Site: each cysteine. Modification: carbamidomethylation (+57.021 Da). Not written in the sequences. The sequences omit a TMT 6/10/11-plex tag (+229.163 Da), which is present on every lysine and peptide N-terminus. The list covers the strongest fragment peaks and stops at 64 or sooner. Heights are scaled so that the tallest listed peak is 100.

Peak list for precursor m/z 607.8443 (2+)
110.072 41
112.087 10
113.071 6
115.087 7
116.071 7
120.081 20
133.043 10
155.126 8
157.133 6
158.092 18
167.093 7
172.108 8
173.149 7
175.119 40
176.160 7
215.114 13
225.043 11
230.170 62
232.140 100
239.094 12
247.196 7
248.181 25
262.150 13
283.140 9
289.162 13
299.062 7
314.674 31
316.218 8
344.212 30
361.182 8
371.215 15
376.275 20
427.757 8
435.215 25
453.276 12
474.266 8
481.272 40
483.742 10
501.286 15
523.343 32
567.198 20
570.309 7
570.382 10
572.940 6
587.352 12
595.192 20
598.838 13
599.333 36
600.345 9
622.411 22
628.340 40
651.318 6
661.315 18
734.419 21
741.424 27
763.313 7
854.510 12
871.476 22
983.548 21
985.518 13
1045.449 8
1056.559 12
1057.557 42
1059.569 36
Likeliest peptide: NHFILEGR
Assignment confidence: 99%
Formula: C52[13C]4H88N15[15N]O14; Calculated mass: 1213.6770 Da; Intensity explained: 55%; Backbone bonds with an ion: 7 of 7; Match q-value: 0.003; Source protein: Serine/threonine-protein phosphatase (CN-A, A0A0B4UHQ1); Measured neutral mass: 1213.674 Da; Residues the ladder does not order: none
Identified fragments:
110.072 41 imm. H
112.087 10 imm. R-NH3
113.071 6 unassigned
115.087 7 unassigned
116.071 7 unassigned
120.081 20 imm. F
133.043 10 unassigned
155.126 8 unassigned
157.133 6 unassigned
158.092 18 y1-NH3
167.093 7 unassigned
172.108 8 unassigned
173.149 7 unassigned
175.119 40 y1
176.160 7 unassigned
215.114 13 y2-NH3
225.043 11 unassigned
230.170 62 tag ion
232.140 100 y2
239.094 12 unassigned
247.196 7 unassigned
248.181 25 unassigned
262.150 13 unassigned
283.140 9 unassigned
289.162 13 unassigned
299.062 7 unassigned
314.674 31 unassigned
316.218 8 a1
344.212 30 b1
361.182 8 y3
371.215 15 b4++
376.275 20 unassigned
427.757 8 b5++
435.215 25 unassigned
453.276 12 a2
474.266 8 y4
481.272 40 b2
483.742 10 unassigned
501.286 15 unassigned
523.343 32 unassigned
567.198 20 unassigned
570.309 7 unassigned
570.382 10 unassigned
572.940 6 unassigned
587.352 12 y5
595.192 20 unassigned
598.838 13 p-H2O++
599.333 36 p-NH3++
600.345 9 a3
622.411 22 unassigned
628.340 40 b3
651.318 6 unassigned
661.315 18 unassigned
734.419 21 y6
741.424 27 b4
763.313 7 unassigned
854.510 12 b5
871.476 22 y7
983.548 21 b6
985.518 13 unassigned
1045.449 8 unassigned
1056.559 12 unassigned
1057.557 42 unassigned
1059.569 36 unassigned

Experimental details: Sample from Eriocheir sinensis. Conditions of this sample: material: androgenic gland. Peptides were generated by digestion with trypsin. Spectra from Q Exactive HF, fragmentation method HCD.